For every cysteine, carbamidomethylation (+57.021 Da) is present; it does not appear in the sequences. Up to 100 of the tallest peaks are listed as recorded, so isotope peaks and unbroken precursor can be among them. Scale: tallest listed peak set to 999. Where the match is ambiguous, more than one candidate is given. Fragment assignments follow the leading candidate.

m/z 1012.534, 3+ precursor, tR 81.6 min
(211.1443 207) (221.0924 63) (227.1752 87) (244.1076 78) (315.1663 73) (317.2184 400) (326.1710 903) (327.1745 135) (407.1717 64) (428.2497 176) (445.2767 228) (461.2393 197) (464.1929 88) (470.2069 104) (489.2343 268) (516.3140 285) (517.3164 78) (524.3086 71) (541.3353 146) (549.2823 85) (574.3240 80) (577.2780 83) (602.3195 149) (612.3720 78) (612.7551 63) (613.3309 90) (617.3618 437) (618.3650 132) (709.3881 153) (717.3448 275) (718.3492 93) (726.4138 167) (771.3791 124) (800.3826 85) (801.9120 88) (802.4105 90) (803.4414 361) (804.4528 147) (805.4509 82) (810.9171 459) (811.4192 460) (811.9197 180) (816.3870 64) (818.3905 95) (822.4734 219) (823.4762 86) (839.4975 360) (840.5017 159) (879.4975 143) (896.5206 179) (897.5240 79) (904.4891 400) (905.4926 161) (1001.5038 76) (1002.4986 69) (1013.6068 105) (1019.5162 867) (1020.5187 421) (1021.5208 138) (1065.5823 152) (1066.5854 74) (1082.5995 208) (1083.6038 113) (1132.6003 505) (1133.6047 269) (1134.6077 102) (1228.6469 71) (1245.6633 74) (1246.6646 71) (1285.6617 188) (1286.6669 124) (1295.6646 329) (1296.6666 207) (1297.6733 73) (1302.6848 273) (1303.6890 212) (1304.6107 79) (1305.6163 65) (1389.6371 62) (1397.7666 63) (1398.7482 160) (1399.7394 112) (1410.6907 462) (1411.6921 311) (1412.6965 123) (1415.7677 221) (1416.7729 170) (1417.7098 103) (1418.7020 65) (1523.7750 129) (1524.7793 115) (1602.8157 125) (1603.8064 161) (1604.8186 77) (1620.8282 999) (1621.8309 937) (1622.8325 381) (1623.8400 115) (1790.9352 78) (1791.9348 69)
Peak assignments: 317.2184 y3, 445.2767 y4, 516.3140 y5, 617.3618 y6, 803.4414 y7, 904.4891 y8, 1019.5162 y9, 1132.6003 y10, 1295.6646 y11, 1410.6907 y12, 1523.7750 y13, 1620.8282 y14, 810.9171 y14++, 1790.9352 y16, 227.1752 b2, 541.3353 b5, 612.3720 b6, 726.4138 b7, 839.4975 b8, 896.5206 b9, 1082.5995 b10, 1245.6633 b11, 1302.6848 b12, 1415.7677 b13, 428.2497 y4-NH3, 1001.5038 y9-H2O, 1602.8157 y14-H2O, 1603.8064 y14-NH3, 801.9120 y14-H2O++, 524.3086 b5-NH3, 709.3881 b7-NH3, 822.4734 b8-NH3, 879.4975 b9-NH3, 1065.5823 b10-NH3, 1228.6469 b11-NH3, 1285.6617 b12-NH3, 1397.7666 b13-H2O, 1398.7482 b13-NH3, 211.1443 LP internal, 221.0924 YG internal, 244.1076 GW internal, 315.1663 TNV internal, 326.1710 PLD internal, 407.1717 GWY internal, 464.1929 GWYG internal, 489.2343 PLDY internal, 602.3195 PLDYL internal, 717.3448 PLDYLD internal, 327.1745 PLD internal iso1, 517.3164 y5 iso1, 618.3650 y6 iso1, 718.3492 PLDYLD internal iso1, 802.4105 y14-H2O++ iso1, 811.4192 y14++ iso1, 811.9197 y14++ iso2, 823.4762 b8-NH3 iso1, 840.5017 b8 iso1, 897.5240 b9 iso1, 905.4926 y8 iso1, 1002.4986 y9-H2O iso1, 1020.5187 y9 iso1, 1021.5208 y9 iso2, 1066.5854 b10-NH3 iso1, 1083.6038 b10 iso1, 1133.6047 y10 iso1, 1134.6077 y10 iso2, 1246.6646 b11 iso1, 1286.6669 b12-NH3 iso1, 1296.6666 y11 iso1, 1297.6733 y11 iso2, 1303.6890 b12 iso1, 1399.7394 b13-NH3 iso1, 1411.6921 y12 iso1, 1412.6965 y12 iso2, 1416.7729 b13 iso1, 1524.7793 y13 iso1, 1604.8186 y14-NH3 iso1, 1621.8309 y14 iso1, 1622.8325 y14 iso2, 1623.8400 y14 iso3, 1791.9348 y16 iso1
Proposed sequence: LLTNVANIGWYGLPLDYLDTWTAQIGK
ID confidence: very high
Theoretical neutral mass: 3034.5804 Da
Share of listed intensity explained: 91%
Bond coverage: 21 of 26
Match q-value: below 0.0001
Source protein: Insulinase family protein (H16_A0365, Q0KEQ5)
Residues: 397-423
Precursor neutral mass: 3034.580 Da

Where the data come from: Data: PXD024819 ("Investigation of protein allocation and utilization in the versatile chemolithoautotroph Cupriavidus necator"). In terms of species, the sample is from Cupriavidus necator H16. Sample details: strain: H16 (DSM 428); genome: GCA_000009285.2; material: whole cells; setting: chemostat steady state; medium: minimal medium, ammonium limitation (fructose carbon source); dilution rate: 0.20 per hour. The digestion used trypsin. Acquisition: HCD on Q Exactive HF.